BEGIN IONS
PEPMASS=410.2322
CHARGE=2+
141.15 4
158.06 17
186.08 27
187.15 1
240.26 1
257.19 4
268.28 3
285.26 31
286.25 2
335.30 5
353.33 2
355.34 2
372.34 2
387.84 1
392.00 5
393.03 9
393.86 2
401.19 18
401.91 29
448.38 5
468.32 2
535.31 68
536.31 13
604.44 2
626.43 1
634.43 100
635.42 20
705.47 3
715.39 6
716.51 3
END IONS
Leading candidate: NAVSLSTK
Confidence in the match: secure, 99%
Formula: C34H62N10O13 | Theoretical neutral mass: 818.4498 Da | Explained intensity: 81% | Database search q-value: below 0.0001 | Measured neutral mass: 818.450 Da | Residues the ladder does not order: S6-K8
Labelled peaks: y3 at 335.30, y4 at 448.38, y5 at 535.31, y6 at 634.43, y7 at 705.47, b2 at 186.08, b3 at 285.26, b4 at 372.34, b5-NH3 at 468.32, a2 at 158.06, a3 at 257.19, parent-H2O++ at 401.19, y5 13C at 536.31, y6 13C at 635.42

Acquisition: The study covers Bathymodiolus thermophilus and Bathymodiolus azoricus. The sample: material: gill tissue. The digest was prepared with trypsin. Fragment m/z values are accurate only to about 0.5.